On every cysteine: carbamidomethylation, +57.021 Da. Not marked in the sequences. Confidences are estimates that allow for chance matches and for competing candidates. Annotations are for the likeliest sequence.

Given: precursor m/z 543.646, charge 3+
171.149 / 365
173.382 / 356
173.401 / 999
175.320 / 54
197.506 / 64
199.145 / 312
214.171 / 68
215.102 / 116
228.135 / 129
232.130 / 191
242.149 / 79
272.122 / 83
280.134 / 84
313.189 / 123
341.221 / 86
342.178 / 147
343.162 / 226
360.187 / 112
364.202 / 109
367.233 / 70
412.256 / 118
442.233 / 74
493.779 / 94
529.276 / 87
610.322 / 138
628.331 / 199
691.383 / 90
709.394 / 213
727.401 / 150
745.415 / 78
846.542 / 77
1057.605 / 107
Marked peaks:
- a2, 171.149
- b2, 199.145
- y2-NH3, 215.102
- y2, 232.130
- internal LQA, 313.189
- internal VLQ, 341.221
- y3-H2O, 342.178
- y3-NH3, 343.162
- y3, 360.187
- internal VLQA, 412.256
- y4-NH3, 442.233
- b7-H2O, 628.331
- b8-H2O, 727.401
- b8, 745.415
- b11, 1057.605
Match: VVSTTASVLQALVQNV, strong
PTMs: none | Elemental formula: C71H125N19O24 | Calculated mass: 1627.9145 Da | Share of listed intensity explained: 46% | Bond coverage: 5 of 15 | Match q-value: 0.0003 | Protein match: Flagellar hook protein FlgE (flgE, A0A0D8FTH9) | Protein positions: 419-434 | Organism: Ferrimicrobium acidiphilum | Observed mass: 1627.916 Da | Residues the ladder does not order: S3-V8, L9-A11, L12-V13, N15-V16

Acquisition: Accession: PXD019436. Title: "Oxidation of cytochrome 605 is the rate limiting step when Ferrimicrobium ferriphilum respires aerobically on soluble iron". Biological source: Ferrimicrobium acidiphilum DSM 19497. Sample details: run type: fraction series; strain: DSM 19497; material: cells; fraction: basic reverse phase fraction 06. Proteolysis was carried out with trypsin. Setup: Orbitrap Fusion, HCD.